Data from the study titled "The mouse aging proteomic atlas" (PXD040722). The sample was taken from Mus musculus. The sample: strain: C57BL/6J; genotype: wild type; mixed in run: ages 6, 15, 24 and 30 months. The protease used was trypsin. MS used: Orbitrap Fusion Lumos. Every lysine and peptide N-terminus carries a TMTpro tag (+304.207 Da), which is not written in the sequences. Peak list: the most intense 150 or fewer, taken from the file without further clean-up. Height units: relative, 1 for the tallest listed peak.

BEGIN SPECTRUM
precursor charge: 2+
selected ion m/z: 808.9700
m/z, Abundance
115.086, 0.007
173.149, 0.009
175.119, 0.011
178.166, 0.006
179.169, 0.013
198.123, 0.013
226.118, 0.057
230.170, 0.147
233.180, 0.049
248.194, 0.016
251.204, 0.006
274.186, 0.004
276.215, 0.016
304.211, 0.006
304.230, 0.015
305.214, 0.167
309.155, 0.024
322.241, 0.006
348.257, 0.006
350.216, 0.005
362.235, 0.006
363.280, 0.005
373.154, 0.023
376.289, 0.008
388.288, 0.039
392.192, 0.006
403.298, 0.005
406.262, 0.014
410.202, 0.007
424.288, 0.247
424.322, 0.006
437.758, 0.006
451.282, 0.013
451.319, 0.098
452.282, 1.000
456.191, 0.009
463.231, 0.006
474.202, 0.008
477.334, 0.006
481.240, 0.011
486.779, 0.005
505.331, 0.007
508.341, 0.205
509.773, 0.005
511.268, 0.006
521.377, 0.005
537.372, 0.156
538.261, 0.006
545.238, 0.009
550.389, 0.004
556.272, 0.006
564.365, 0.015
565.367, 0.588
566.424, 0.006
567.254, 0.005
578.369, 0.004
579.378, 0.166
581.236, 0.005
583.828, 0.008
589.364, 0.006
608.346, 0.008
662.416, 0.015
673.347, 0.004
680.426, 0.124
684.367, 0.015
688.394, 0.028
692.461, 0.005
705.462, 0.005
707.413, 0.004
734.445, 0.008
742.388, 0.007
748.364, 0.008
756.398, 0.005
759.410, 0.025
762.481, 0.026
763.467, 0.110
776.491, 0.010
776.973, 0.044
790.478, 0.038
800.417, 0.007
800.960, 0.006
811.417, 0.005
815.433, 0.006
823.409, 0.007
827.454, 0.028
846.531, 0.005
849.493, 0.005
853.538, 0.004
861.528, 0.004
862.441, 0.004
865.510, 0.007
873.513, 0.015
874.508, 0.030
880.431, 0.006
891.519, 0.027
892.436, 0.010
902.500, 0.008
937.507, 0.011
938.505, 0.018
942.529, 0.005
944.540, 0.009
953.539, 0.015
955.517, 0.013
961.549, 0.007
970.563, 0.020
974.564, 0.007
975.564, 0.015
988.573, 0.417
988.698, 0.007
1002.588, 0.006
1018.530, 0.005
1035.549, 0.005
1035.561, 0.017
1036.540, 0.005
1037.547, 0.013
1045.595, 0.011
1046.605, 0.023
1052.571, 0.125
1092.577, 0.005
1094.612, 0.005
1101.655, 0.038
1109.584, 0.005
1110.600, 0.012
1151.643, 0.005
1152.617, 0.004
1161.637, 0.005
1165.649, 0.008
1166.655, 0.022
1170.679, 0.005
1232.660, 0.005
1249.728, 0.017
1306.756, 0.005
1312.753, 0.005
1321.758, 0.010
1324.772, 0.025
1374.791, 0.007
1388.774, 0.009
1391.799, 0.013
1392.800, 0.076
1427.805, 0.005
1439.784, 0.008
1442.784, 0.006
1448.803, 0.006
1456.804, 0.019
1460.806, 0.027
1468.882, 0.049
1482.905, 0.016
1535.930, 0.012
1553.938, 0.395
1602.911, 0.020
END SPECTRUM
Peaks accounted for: 451.319 y1, 508.341 y2, 579.378 y3, 680.426 y4, 827.454 y5, 955.517 y6, 1052.571 y7, 1165.649 y8, 452.282 b1, 565.367 b2, 662.416 b3, 790.478 b4, 937.507 b5, 763.467 y5-CH4SO, 891.519 y6-CH4SO, 988.573 y7-CH4SO, 1035.549 y7-NH3, 1101.655 y8-CH4SO, 873.513 b5-CH4SO, 974.564 b6-CH4SO, 1045.595 b7-CH4SO, 1092.577 b7-NH3, 424.288 a1, 537.372 a2, 762.481 a4, 776.973 parent-CH4SO²⁺, 198.123 internal-PQ-CO, 226.118 internal-PQ, 373.154 internal-PQM[Oxidation], 474.202 internal-PQM[Oxidation]T, 545.238 internal-PQM[Oxidation]TA, 305.214 tag ion
Rank 1: FIPQM[Oxidation]TAGK 99%
Formula: C61[13C]14H123N13[15N]4O19S
Monoisotopic mass: 1615.9253 Da
Explained intensity: 68%
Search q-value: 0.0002
From protein: Long-chain specific acyl-CoA dehydrogenase, mitochondrial (Acadl, P51174)
Protein positions: 157-165
Residues the ladder does not order: none